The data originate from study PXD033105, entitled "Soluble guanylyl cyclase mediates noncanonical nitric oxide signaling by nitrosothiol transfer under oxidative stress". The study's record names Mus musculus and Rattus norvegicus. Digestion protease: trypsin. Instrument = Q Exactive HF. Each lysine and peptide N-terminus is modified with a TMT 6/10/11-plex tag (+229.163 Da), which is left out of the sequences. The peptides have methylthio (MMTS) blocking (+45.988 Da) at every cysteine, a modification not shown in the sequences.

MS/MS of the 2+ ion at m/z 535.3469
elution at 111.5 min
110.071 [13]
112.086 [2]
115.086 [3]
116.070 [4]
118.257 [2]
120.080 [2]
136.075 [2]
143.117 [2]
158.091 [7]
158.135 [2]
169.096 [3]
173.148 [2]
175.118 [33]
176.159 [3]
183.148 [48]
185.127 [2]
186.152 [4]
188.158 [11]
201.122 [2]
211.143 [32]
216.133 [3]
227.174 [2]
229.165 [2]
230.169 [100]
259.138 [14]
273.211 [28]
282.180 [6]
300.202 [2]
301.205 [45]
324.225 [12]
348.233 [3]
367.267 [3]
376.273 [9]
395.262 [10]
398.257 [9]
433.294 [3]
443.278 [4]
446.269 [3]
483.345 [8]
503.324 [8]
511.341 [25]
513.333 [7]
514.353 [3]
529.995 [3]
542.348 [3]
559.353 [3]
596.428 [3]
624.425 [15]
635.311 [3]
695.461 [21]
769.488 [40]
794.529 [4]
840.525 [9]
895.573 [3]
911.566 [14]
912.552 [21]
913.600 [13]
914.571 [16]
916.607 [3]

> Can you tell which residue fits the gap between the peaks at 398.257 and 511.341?
A residue mass of 113.084, that of leucine or isoleucine (L/I), matches the observed gap of 113.084.

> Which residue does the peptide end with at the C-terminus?
Arginine, R.

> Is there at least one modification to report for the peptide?
None to report.

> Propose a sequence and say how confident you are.
1) APIIAVTR, probability 0.99

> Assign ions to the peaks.
112.086  Imm-R-NH3
158.091  y_1-NH3
175.118  y_1
230.169  cleaved tag
259.138  y_2-NH3
273.211  a_1
301.205  b_1
324.225  internal-PII
395.262  internal-PIIA
398.257  b_2
446.269  y_4
483.345  a_3
511.341  b_3
559.353  y_5
596.428  a_4
624.425  b_4
695.461  b_5
769.488  y_7
794.529  b_6
895.573  b_7

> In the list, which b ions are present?
b1, b2, b3, b4, b5, b6 and b7.

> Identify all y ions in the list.
y1, y4, y5 and y7.